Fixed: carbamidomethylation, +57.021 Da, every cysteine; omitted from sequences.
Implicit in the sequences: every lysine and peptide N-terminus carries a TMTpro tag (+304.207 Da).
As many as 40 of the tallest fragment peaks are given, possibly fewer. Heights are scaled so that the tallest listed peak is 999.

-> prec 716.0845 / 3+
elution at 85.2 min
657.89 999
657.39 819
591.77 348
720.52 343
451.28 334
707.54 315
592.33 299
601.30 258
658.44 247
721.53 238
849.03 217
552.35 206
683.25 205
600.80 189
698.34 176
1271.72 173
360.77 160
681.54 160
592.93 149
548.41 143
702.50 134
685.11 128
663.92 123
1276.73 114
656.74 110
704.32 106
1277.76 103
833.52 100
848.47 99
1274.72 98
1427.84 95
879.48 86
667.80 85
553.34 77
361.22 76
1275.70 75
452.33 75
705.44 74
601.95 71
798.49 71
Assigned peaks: 360.77 y4²⁺, 451.28 y1, 452.33 y1 M+1, 548.41 b3, 552.35 y2, 553.34 y2 M+1, 591.77 b9-H2O²⁺, 601.30 b9²⁺, 657.39 b10²⁺, 702.50 b5, 720.52 y4, 833.52 y5, 848.47 b14²⁺, 1427.84 y10-NH3
Assignment: AATPGSYTFILPATK
Est. probability: 90%
Lower-ranked matches: n/a
Modifications: only the fixed ones
Precursor error: -0.7 ppm
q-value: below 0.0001
From protein: Putative YciO protein, TsaC/YrdC-like protein (KY5_0474, A0A291Q1M2)
Protein positions: 91-105
Protein's organism: Streptomyces formicae

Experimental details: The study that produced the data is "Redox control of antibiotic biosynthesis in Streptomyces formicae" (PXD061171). Material from Streptomyces formicae was analysed. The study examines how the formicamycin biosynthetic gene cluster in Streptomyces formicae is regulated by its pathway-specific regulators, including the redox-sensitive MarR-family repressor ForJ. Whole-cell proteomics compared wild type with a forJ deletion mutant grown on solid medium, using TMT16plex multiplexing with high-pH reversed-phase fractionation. Conditions of this sample: material: whole-cell biomass; medium: SFM agar; time: 5 days growth. The peptides come from proteins digested with trypsin. Instrument and fragmentation method: Orbitrap Eclipse, CID. Expect fragment mass errors of up to 0.5 m/z.